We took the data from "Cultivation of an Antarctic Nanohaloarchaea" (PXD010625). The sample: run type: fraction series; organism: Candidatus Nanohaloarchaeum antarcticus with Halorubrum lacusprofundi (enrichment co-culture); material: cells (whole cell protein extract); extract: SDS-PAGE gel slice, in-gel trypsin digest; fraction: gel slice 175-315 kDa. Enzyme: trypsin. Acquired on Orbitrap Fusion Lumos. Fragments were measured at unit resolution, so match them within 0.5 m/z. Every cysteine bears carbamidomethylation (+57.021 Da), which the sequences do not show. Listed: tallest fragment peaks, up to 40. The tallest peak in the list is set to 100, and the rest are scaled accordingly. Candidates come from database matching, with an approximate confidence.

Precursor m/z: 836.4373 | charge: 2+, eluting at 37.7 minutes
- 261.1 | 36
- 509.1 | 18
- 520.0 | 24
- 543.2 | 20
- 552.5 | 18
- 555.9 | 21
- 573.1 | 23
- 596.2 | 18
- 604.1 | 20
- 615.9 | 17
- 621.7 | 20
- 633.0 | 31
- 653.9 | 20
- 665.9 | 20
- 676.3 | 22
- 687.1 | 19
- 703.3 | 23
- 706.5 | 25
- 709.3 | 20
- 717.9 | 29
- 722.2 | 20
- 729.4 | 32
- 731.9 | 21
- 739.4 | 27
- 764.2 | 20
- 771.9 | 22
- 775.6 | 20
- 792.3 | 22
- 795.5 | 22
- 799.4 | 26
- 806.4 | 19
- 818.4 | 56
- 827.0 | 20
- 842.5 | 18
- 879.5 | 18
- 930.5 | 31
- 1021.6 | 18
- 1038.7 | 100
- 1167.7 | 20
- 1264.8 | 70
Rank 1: MEFPEPVISVAVEPK
How sure: 99%
Formula: C77H122N16O23S | Mass error: +0.7 ppm | Intensity explained: 40% | Cleavages seen: 7 of 14 | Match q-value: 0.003 | Measured neutral mass: 1670.860 Da
Fragment ions:
- b(2), 261.1
- y(10)++, 520.0
- y(5), 543.2
- y(12)++, 633.0
- a(6), 703.3
- y(13)++, 706.5
- y(7), 729.4
- y(8), 842.5
- y(10)-NH3, 1021.6
- y(10), 1038.7
- y(11), 1167.7
- y(12), 1264.8